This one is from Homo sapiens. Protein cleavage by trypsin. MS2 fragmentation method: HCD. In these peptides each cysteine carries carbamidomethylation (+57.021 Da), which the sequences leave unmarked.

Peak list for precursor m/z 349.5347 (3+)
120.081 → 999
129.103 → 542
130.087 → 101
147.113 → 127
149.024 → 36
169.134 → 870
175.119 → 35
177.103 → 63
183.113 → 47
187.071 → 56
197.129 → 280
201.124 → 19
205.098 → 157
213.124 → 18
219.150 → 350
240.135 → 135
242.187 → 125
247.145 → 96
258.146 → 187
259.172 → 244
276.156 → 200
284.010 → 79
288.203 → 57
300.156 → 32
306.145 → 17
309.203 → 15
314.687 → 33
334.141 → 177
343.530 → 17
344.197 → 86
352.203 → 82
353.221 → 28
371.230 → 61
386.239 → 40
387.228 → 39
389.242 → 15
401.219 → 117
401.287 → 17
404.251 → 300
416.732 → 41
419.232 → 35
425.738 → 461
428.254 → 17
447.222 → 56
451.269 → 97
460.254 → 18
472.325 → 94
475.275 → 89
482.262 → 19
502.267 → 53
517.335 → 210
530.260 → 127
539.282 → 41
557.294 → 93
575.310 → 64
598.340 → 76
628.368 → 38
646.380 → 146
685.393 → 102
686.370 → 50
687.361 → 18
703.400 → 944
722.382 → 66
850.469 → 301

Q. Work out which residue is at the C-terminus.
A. Residue: lysine (K).

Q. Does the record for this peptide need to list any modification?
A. Modifications to report: none.

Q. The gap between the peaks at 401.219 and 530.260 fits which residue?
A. The difference is 129.041, which corresponds to glutamate (E), residue mass 129.043.

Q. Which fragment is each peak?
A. y1 147.113; y2 276.156; y3 404.251; y4 517.335; y4^2 259.172; y5 646.380; y6 703.400; y6^2 352.203; y7 850.469; y7^2 425.738; y8^2 475.275; b2 197.129; b3 344.197; b4 401.219; b5 530.260; y1-18 129.103; y1-17 130.087; y2-18 258.146; y3-18 386.239; y3-17 387.228; y5-18 628.368; y5-18^2 314.687; y6-18 685.393; y6-17 686.370; y7-18^2 416.732; a2 169.134; a5 502.267; parent-18^3 343.530; internal FG-28 177.103; internal GE 187.071; internal FG 205.098; internal VF-28 219.150; internal LK 242.187; internal VF 247.145; internal GEL 300.156; internal FGE 334.141; internal ELK-18 353.221; internal ELK 371.230; internal GELK 428.254; internal FGEL 447.222; imm. F 120.081

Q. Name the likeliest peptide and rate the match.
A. PVFGELKEK
Conf.: very strong, 99%

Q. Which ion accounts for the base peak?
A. At m/z 120.081 the ion is imm. F, which denotes the immonium ion of phenylalanine.

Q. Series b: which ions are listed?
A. b2, b3, b4 and b5.

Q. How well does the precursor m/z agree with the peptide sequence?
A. The m/z should be 349.5342 in theory, so the error is +1.4 ppm.

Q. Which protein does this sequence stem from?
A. Serine/threonine-protein kinase 25 (STK25, O00506), residues 364 to 372.